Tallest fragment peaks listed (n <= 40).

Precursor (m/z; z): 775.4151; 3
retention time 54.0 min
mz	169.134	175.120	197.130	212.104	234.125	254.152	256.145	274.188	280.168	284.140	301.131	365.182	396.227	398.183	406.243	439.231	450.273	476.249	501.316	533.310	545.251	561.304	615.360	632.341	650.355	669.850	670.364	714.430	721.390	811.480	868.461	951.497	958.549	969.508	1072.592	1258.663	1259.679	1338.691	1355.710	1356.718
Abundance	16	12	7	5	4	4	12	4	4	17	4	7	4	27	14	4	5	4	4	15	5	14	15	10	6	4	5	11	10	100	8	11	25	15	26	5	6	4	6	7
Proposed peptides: {"EPVGPVAAFTPWNFPVNQVVR": "confident"}
PTMs: none; Elemental formula: C110H162N28O28; Mass error: +5.2 ppm; Bond coverage: 13 of 20; Measured neutral mass: 2323.223 Da; Order taken from the database: E1-A7, Q18-V19
What each peak is:
* 169.134 = internal PV-CO
* 175.120 = y1
* 197.130 = internal PV
* 254.152 = internal PVG
* 256.145 = internal PW-CO
* 274.188 = y2
* 284.140 = internal PW
* 301.131 = internal WN
* 365.182 = b4-H2O
* 398.183 = internal PWN
* 406.243 = y7^2
* 439.231 = internal PVNQ
* 450.273 = internal PVGPV
* 501.316 = y4
* 545.251 = internal PWNF
* 561.304 = b6-H2O
* 615.360 = y5
* 632.341 = b7-H2O
* 650.355 = b7
* 669.850 = y11-NH3^2
* 714.430 = y6
* 721.390 = b8
* 811.480 = y7
* 868.461 = b9
* 951.497 = b10-H2O
* 958.549 = y8
* 969.508 = b10
* 1072.592 = y9
* 1258.663 = y10
* 1338.691 = y11-NH3

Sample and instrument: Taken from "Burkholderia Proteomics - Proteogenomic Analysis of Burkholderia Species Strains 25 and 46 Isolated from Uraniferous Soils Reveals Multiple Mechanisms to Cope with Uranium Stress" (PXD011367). Species: Burkholderia sp. H5.7(2011). Protease: trypsin. The spectra were recorded on Q Exactive.